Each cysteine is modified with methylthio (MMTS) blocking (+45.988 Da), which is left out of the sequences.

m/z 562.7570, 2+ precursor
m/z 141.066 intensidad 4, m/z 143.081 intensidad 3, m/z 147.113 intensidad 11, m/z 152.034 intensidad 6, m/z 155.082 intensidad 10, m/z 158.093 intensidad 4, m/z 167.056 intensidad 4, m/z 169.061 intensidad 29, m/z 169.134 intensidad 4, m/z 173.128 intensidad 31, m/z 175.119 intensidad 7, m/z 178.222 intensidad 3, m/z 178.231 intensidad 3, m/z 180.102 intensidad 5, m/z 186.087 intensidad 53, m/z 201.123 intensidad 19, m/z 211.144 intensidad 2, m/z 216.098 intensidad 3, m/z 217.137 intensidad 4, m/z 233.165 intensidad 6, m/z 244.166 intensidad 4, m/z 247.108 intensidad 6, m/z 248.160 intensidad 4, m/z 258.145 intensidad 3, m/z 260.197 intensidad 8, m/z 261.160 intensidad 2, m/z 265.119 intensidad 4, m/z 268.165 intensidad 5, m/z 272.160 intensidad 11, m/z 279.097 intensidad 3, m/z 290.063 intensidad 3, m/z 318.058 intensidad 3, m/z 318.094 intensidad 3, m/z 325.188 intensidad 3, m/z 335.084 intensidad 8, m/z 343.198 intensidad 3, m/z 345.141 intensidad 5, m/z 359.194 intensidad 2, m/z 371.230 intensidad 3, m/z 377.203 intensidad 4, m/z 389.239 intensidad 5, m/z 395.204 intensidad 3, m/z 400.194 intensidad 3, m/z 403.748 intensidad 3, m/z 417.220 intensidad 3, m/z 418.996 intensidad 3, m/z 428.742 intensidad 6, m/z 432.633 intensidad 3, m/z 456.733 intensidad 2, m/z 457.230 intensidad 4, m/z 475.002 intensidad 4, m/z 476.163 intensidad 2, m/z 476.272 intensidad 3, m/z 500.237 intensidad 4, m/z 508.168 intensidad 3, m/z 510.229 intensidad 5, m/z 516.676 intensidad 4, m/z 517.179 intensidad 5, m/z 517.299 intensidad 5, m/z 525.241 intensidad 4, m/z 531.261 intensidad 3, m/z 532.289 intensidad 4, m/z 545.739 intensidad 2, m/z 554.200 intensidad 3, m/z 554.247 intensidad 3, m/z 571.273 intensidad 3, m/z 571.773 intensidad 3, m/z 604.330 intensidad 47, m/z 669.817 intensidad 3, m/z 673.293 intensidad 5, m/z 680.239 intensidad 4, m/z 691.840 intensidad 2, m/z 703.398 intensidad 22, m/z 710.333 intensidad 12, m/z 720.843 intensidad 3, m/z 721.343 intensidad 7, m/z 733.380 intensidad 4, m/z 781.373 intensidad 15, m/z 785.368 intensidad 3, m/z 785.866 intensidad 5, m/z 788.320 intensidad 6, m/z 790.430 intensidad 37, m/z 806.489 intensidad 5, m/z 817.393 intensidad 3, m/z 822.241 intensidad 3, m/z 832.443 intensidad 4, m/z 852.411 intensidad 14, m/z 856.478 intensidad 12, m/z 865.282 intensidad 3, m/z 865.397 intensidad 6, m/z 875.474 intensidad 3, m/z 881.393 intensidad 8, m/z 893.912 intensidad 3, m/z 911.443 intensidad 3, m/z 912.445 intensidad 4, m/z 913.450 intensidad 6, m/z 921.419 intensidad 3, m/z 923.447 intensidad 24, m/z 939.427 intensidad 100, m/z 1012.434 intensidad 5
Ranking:
* GQCSVSQELK (confidence 0.99)
Modified residues: only the fixed ones
Molecular formula: C44H77N13O17S2
Precursor error: -0.7 ppm
Protein match: Ankyrin repeat domain-containing protein 11 (Ankrd11, E9Q4F7)
Protein's organism: Mus musculus
Observed mass: 1123.499 Da
Fragment assignments: 147.113 is y1, 158.093 is a2, 169.061 is b2-NH3, 186.087 is b2, 216.098 is internal SQ, 260.197 is y2, 318.058 is b3-NH3, 335.084 is b3, 343.198 is y6-H2O²⁺, 345.141 is internal SQE, 371.230 is y3-H2O, 389.239 is y3, 517.299 is y4, 525.241 is y9-H2O²⁺, 554.247 is p-NH3²⁺, 604.330 is y5, 703.398 is y6, 790.430 is y7, 921.419 is y8-H2O, 939.427 is y8

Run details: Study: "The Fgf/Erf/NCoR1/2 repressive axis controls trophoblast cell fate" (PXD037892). The biological source of the sample is Mus musculus. The sample: strain: TSGFP trophoblast stem cell line; material: trophoblast stem cells; genotype: Tbl1x-3xFlag overexpression; treatment: PD0325901; dose: 3 µM; extract: anti-FLAG co-immunoprecipitation of nuclear extract, on-bead digest; method: Orbitrap Fusion Lumos. The proteins were cleaved with trypsin. Fragmented using HCD.